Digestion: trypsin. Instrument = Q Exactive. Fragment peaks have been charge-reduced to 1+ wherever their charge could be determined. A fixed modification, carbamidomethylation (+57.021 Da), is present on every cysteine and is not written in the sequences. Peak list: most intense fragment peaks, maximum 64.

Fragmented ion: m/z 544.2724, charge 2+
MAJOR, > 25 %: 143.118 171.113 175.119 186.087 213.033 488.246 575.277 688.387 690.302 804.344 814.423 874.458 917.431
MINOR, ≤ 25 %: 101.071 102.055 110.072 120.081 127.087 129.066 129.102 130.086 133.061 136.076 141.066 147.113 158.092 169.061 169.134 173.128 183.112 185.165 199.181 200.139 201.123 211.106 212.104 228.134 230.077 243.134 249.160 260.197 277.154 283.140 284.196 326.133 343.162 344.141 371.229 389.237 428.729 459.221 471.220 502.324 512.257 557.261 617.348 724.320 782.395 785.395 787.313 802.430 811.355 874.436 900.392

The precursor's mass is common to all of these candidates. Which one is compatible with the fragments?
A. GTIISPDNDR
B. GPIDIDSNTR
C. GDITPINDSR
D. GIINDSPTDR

D = GIINDSPTDR.

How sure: near certain
Labelled peaks: 143.118: a2; 158.092: y1-NH3; 171.113: b2; 175.119: y1; 200.139: int IN-CO; 228.134: int IN; 230.077: int ND; 284.196: b3; 343.162: int IND; 459.221: y8 2+; 471.220: y4-NH3; 488.246: y4; 557.261: y5-H2O; 575.277: y5; 690.302: y6; 787.313: y7-NH3; 804.344: y7; 917.431: y8